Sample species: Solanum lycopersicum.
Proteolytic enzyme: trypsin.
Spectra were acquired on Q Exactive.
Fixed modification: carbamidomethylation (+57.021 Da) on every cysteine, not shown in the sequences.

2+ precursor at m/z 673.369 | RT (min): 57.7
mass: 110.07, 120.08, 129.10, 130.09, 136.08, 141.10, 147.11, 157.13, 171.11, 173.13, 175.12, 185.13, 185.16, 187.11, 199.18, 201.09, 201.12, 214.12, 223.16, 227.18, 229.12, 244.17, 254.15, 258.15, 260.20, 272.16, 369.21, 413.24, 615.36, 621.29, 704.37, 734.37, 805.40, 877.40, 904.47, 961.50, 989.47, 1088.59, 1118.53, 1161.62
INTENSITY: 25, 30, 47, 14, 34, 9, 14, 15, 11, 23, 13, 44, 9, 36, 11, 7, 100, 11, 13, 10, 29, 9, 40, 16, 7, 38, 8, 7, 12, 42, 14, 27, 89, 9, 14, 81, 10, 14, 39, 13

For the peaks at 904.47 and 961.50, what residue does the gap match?
gap=57.03; residue=glycine (G); residue mass=57.02

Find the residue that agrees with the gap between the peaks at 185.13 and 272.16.
Difference 87.03, in line with serine (S) (residue mass 87.03).

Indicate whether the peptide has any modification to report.
No, none to report.

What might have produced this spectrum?
LASLGVALSNGSEK, probability 0.99

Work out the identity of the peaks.
129.10 y1-H2O, 130.09 y1-NH3, 147.11 y1, 157.13 a2, 171.11 int LG, 173.13 int SL-CO, 185.13 b2, 201.12 int SL, 244.17 a3, 254.15 b3-H2O, 258.15 y2-H2O, 272.16 b3, 621.29 y6, 734.37 y7, 805.40 y8, 904.47 y9, 961.50 y10, 1161.62 y12

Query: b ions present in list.
b2 and b3.

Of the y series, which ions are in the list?
y1, y6, y7, y8, y9, y10 and y12.